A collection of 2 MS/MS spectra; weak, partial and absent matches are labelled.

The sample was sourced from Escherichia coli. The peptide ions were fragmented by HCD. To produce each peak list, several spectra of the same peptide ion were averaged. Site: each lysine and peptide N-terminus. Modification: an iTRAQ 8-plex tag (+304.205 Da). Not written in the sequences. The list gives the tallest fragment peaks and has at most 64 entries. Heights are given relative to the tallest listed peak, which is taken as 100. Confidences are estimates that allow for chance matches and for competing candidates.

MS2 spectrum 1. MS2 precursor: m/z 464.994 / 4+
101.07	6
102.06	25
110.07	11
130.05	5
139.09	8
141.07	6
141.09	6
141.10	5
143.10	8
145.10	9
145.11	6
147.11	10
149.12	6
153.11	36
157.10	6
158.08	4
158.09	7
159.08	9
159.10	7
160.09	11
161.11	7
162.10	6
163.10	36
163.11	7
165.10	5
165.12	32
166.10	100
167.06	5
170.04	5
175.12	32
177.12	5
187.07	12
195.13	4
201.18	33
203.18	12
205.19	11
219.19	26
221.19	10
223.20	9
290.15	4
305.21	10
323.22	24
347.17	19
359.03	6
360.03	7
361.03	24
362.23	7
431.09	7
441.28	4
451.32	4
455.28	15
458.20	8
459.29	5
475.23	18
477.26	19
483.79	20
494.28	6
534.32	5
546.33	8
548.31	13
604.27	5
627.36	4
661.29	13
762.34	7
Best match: GDKGETGEQGDR 0.99
Mods: only the fixed ones; Stretches of unproven order: none
Peak labels: {"y1": 175.12, "y2": 290.15, "y3": 347.17, "y4": 475.23, "y5": 604.27, "y6": 661.29, "y7": 762.34, "b1": 362.23, "b2": 477.26, "b3^2": 455.28, "b4^2": 483.79, "b5^2": 548.31, "y1-NH3": 158.09, "y4-NH3": 458.20, "Imm-Q": 101.07, "Imm-E": 102.06, "tag ion": 305.21}

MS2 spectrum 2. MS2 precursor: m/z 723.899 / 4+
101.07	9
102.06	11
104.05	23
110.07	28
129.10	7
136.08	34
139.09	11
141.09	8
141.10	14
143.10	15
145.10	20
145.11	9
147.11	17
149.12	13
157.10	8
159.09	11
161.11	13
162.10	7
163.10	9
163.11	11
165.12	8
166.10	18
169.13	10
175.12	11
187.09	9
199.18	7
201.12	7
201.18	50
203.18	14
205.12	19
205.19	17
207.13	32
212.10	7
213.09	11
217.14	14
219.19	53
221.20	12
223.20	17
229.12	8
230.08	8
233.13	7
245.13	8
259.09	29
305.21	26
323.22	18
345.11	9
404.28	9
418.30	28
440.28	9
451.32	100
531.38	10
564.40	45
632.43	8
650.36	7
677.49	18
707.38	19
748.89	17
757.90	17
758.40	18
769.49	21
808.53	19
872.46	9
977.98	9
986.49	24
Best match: IITHPNFN(+0.98)GNTLDNDIMLIK 0.80 or IITHPN(+0.98)FNGNTLDNDIMLIK 0.15
Peak labels (first sequence): {"y1": 451.32, "y2": 564.40, "y3": 677.49, "y4": 808.53, "b1": 418.30, "b2": 531.38, "b3": 632.43, "b4": 769.49, "b9^2": 650.36, "b10^2": 707.38, "b11^2": 757.90, "b15^2": 986.49, "b11-H2O^2": 748.89, "b15-NH3^2": 977.98, "int(DND)": 345.11, "Imm-M": 104.05, "Imm-H": 110.07, "tag ion": 305.21, "b11^2 iso1": 758.40}